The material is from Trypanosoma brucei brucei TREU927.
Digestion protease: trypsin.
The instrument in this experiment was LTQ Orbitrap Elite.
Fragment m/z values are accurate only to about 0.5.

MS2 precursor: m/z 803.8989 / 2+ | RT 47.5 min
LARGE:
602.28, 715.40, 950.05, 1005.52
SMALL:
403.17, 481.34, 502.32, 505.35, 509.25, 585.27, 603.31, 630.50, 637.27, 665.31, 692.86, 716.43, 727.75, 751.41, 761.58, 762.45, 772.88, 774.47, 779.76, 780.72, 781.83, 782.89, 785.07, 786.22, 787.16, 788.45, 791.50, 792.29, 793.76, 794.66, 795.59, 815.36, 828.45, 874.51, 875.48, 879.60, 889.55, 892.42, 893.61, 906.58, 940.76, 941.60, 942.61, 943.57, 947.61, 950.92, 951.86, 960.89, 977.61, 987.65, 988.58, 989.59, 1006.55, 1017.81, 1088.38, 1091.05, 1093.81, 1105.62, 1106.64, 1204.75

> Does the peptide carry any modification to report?
No, none to report.

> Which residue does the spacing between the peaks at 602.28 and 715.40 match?
The gap equals 113.12 and corresponds to leucine or isoleucine (L/I), which has a residue mass of 113.08.

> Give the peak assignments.
y4 at 505.35; y5 +P at 602.28; y6 +L at 715.40; y7 +L at 828.45; y8 +N at 942.61; y9 +Y at 1105.62; y10 +V at 1204.75; b4 at 403.17; b5 +V at 502.32; b6 +Y at 665.31; b8 +NL at 892.42; b9 +L at 1005.52; y5-NH3 at 585.27; b8-H2O at 874.51; b8-NH3 at 875.48; b9-NH3 at 988.58; a6 at 637.27; a7 at 751.41; y5 iso1 at 603.31; y6 iso1 at 716.43; b8 iso1 at 893.61; y8 iso1 at 943.57; b9-NH3 iso1 at 989.59; b9 iso1 at 1006.55; y9 iso1 at 1106.64

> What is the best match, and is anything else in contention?
#1 VDGMVYNLLPNSER 0.99

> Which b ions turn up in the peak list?
b4, b5, b6, b8 and b9.

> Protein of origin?
Uncharacterized protein (30M24.380, Q586P5), residues 779 to 792.

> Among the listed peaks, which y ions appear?
y4, y5, y6, y7, y8, y9 and y10.